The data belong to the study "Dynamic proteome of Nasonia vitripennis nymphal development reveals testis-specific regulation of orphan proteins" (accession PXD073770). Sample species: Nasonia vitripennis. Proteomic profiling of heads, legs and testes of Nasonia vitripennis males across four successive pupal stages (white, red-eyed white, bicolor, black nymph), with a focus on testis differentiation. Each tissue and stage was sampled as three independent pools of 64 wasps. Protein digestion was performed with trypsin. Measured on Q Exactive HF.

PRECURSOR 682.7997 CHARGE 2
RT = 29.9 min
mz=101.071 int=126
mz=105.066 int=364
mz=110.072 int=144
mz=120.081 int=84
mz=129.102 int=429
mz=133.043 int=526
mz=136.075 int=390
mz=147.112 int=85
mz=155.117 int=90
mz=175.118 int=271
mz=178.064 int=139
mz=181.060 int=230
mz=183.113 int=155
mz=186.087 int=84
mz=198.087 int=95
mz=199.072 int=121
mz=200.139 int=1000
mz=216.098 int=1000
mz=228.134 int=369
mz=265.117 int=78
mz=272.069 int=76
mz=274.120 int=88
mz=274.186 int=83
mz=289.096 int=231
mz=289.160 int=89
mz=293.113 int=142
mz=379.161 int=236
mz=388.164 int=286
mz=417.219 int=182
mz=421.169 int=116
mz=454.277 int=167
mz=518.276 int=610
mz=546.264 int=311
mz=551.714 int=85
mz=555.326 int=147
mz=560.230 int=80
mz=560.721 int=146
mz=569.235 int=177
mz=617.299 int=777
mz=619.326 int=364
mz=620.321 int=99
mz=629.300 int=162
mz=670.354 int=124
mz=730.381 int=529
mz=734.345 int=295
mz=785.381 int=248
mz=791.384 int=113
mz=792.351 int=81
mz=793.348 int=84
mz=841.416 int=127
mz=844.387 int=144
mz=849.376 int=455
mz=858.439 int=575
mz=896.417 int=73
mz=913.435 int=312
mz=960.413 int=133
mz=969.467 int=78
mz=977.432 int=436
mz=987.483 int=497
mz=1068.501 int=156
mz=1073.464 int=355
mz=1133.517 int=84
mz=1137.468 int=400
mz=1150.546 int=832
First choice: NLC[Carbamidomethyl]QDDTPM[Oxidation]VR
ID confidence: confident
Other candidates: none found
Theoretical neutral mass: 1363.5860 Da | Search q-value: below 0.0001 | Source protein: Protein phosphatase PP2A regulatory subunit A (100117468, A0A7M7T7M8) | Organism: Nasonia vitripennis | Stretches of unproven order: N1-L2, P8-M9
Assignments:
mz=101.071 int=126 "immonium Q"
mz=105.066 int=364 "?"
mz=110.072 int=144 "?"
mz=120.081 int=84 "?"
mz=129.102 int=429 "?"
mz=133.043 int=526 "immonium C(cam)"
mz=136.075 int=390 "?"
mz=147.112 int=85 "?"
mz=155.117 int=90 "?"
mz=175.118 int=271 "y1"
mz=178.064 int=139 "?"
mz=181.060 int=230 "?"
mz=183.113 int=155 "?"
mz=186.087 int=84 "?"
mz=198.087 int=95 "?"
mz=199.072 int=121 "?"
mz=200.139 int=1000 "a2"
mz=216.098 int=1000 "?"
mz=228.134 int=369 "b2"
mz=265.117 int=78 "?"
mz=272.069 int=76 "?"
mz=274.120 int=88 "?"
mz=274.186 int=83 "y2"
mz=289.096 int=231 "?"
mz=289.160 int=89 "?"
mz=293.113 int=142 "?"
mz=379.161 int=236 "?"
mz=388.164 int=286 "b3"
mz=417.219 int=182 "?"
mz=421.169 int=116 "?"
mz=454.277 int=167 "y4-CH4SO"
mz=518.276 int=610 "y4"
mz=546.264 int=311 "?"
mz=551.714 int=85 "?"
mz=555.326 int=147 "y5-CH4SO"
mz=560.230 int=80 "y9-H2O++"
mz=560.721 int=146 "y9-NH3++"
mz=569.235 int=177 "y9++"
mz=617.299 int=777 "?"
mz=619.326 int=364 "y5"
mz=620.321 int=99 "?"
mz=629.300 int=162 "?"
mz=670.354 int=124 "y6-CH4SO"
mz=730.381 int=529 "?"
mz=734.345 int=295 "y6"
mz=785.381 int=248 "y7-CH4SO"
mz=791.384 int=113 "?"
mz=792.351 int=81 "?"
mz=793.348 int=84 "?"
mz=841.416 int=127 "?"
mz=844.387 int=144 "?"
mz=849.376 int=455 "y7"
mz=858.439 int=575 "?"
mz=896.417 int=73 "?"
mz=913.435 int=312 "y8-CH4SO"
mz=960.413 int=133 "y8-NH3"
mz=969.467 int=78 "?"
mz=977.432 int=436 "y8"
mz=987.483 int=497 "?"
mz=1068.501 int=156 "?"
mz=1073.464 int=355 "y9-CH4SO"
mz=1133.517 int=84 "?"
mz=1137.468 int=400 "y9"
mz=1150.546 int=832 "?"